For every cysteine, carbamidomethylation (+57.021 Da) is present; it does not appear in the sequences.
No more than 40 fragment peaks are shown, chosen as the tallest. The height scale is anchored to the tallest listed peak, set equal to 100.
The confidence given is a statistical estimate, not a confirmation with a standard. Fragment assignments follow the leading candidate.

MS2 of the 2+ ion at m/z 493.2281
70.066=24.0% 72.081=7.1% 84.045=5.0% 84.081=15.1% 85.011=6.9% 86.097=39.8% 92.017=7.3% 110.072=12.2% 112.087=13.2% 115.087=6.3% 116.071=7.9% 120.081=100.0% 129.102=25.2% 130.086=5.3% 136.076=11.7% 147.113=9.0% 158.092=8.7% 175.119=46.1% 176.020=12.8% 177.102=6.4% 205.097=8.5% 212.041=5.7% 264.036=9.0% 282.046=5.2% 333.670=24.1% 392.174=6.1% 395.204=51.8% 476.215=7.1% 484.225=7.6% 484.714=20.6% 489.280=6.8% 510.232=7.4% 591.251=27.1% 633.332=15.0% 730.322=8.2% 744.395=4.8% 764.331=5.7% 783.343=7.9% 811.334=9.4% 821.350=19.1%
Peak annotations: {"175.119": "y1 +R", "395.204": "y3 +GY", "510.232": "y4 +D", "333.670": "y5(2+) +R", "205.097": "b2 +FG", "591.251": "b5 +DRD", "811.334": "b7 +GY", "158.092": "y1-17", "764.331": "y6-17", "821.350": "y7-17", "177.102": "a2", "783.343": "a7", "484.225": "parent-18(2+)", "484.714": "parent-17(2+)", "112.087": "R-17 immonium", "120.081": "F immonium", "136.076": "Y immonium"}
Top hit: FGDRDGYR (confidence 99%)
PTMs: none | Molecular formula: C42H60N14O14 | Calculated monoisotopic mass: 984.4413 Da | Precursor error: +0.3 ppm

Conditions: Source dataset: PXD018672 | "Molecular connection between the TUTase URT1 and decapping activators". The material is from Arabidopsis thaliana. Digestion protease: trypsin.